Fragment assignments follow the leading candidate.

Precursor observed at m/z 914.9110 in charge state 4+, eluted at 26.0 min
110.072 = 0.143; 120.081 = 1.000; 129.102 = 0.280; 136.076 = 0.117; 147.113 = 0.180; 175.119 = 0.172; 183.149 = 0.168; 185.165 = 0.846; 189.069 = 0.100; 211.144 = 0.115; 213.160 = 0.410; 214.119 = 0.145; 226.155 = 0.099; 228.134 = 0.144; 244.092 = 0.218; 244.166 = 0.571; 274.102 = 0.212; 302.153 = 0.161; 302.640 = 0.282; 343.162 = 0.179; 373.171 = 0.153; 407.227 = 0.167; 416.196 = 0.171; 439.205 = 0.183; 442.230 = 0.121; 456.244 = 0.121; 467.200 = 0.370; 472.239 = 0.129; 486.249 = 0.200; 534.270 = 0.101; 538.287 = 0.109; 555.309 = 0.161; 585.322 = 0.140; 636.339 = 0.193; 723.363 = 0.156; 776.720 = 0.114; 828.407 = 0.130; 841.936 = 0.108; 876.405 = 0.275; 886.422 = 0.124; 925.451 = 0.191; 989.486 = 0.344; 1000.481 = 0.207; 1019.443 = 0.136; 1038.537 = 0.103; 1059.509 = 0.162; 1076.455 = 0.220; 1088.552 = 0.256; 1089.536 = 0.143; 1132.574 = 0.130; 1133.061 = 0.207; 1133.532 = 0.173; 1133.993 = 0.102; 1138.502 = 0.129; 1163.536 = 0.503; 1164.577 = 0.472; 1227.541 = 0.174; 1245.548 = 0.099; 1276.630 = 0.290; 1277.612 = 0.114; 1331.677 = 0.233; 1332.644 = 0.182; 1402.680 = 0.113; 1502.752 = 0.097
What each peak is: {"110.072": "immonium H", "120.081": "immonium F", "129.102": "y1-H2O", "136.076": "immonium Y", "147.113": "y1", "185.165": "a2", "213.160": "b2", "226.155": "y2-H2O", "244.092": "internal DQ", "244.166": "y2", "274.102": "internal SGE", "343.162": "internal VDQ", "373.171": "internal SGEV", "407.227": "y3", "486.249": "b5", "585.322": "b6", "828.407": "b8", "876.405": "y7", "989.486": "y8", "1076.455": "y18++", "1088.552": "y9", "1227.541": "b12-H2O", "1245.548": "b12", "1331.677": "y11", "1402.680": "y12"}
Best candidate: VISGEVDQSDQSFLDDDQM[+15.9949]EAGWVLTC[+57.0215]HAYPK 90%
Modified residues: oxidation on M19 and carbamidomethylation on C27
Monoisotopic mass: 3655.6083 Da
Intensity explained: 50%
Backbone bonds with an ion: 14 of 31
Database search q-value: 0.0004
Protein match: Ferredoxin (LOC100826777, I1I0B2)
Location: 98-129
Observed mass: 3655.615 Da
Order not shown by the fragments: V1-I2, S3-E5, D7-Q8, S9-S12, F13-L14, D15-E20, G22-W23, T26-A29

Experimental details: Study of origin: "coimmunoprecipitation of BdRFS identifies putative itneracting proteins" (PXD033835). The material is from Brachypodium distachyon. Recorded for this sample: material: leaf; health: healthy; extract: co-immunoprecipitation eluate, in-gel trypsin digest. Protease for the digest: trypsin. Fragment spectra were generated by HCD and measured on Q Exactive HF.